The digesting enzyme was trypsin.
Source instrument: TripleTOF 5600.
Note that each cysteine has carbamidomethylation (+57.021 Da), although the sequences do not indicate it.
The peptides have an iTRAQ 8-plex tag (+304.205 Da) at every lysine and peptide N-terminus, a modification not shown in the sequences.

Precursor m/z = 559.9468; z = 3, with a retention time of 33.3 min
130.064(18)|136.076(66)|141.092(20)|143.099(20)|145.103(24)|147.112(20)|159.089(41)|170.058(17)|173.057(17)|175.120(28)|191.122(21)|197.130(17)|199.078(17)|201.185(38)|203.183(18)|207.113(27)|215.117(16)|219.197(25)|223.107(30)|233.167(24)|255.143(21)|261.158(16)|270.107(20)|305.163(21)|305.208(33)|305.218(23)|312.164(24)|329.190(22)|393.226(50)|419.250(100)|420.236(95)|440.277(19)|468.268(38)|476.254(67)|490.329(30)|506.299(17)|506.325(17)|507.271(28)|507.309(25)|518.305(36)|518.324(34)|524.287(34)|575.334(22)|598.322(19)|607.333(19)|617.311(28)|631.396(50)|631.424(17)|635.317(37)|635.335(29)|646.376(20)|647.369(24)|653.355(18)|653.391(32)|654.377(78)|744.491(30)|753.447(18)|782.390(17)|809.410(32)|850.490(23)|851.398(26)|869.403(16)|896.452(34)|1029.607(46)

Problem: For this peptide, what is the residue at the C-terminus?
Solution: R (arginine).

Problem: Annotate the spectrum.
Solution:
mz,ion
175.120,y1
329.190,y3
476.254,y4
575.334,y5
646.376,y6
809.410,y7
896.452,y8
420.236,b1
507.271,b2
635.335,b3
782.390,b4
255.143,y2-17
312.164,y3-17
617.311,b3-18
607.333,a3
136.076,immonium Y
305.208,whole tag

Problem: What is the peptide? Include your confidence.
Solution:
* DSQFSYAVFGPR | 0.99

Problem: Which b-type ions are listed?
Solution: b1, b2, b3 and b4.

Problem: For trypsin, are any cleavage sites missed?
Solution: No.

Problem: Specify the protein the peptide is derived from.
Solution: Immunoglobulin superfamily member 8 (Igsf8, A0A8I6ANQ3), residues 131 to 142.

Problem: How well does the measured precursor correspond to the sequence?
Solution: Calculation gives m/z 559.9561, hence an error of -16.6 ppm.